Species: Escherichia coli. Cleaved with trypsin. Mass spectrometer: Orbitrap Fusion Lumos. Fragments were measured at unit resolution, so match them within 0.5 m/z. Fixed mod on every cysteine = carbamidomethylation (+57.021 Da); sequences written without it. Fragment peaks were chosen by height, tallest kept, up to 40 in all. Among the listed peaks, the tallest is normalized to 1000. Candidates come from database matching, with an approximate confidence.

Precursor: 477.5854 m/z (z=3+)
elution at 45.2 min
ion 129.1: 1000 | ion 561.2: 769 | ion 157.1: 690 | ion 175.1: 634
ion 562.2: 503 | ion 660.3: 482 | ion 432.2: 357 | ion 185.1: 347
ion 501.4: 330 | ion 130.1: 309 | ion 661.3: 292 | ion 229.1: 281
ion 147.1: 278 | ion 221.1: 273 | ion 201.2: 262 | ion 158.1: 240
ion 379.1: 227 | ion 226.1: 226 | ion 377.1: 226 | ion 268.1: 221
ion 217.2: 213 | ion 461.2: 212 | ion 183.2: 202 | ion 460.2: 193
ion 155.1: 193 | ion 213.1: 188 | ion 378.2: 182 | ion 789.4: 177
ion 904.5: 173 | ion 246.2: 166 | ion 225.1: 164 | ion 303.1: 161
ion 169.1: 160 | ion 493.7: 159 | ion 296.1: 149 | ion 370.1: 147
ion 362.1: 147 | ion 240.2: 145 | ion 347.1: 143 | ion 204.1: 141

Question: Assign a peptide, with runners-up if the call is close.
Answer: ALMNPDKVSQATR
How sure: very strong
Runners-up: none in contention

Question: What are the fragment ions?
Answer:
* 157.1 = a2 or y1-H2O
* 175.1 = y1
* 185.1 = b2
* 347.1 = y3
* 501.4 = y9++
* 789.4 = y7
* 904.5 = y8